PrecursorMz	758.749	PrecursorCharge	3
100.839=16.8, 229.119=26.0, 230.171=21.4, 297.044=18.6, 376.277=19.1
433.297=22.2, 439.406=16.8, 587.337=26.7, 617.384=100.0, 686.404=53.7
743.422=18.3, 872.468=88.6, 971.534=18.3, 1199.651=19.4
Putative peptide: (+229.16)-TAGAGVGEVEVVIMDPSGK(+229.16)
Assignment confidence: 0.99
Modified residues: a TMT 6/10/11-plex tag on the N-terminus and a TMT 6/10/11-plex tag on K19
Formula: C93[13C]8H170N22[15N]2O32S
Intensity explained: 89%
Backbone bonds with an ion: 9 of 18
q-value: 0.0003
Species: Danio rerio
Termini: one end was not made by the enzyme
Stretches of unproven order: T1-G5, E10-V11, V12-D15, P16-S17
Fragment ions: 229.119 = internal EV; 230.171 = tag ion; 376.277 = y1; 433.297 = y2; 587.337 = b5; 617.384 = y4; 686.404 = b6; 743.422 = b7; 872.468 = b8; 971.534 = b9; 1199.651 = b11

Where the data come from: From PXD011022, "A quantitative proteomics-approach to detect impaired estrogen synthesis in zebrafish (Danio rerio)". Species: Danio rerio. Experimental condition: material: liver; time: 21 days exposure. The sample was digested using trypsin. Analysis was carried out on Q Exactive.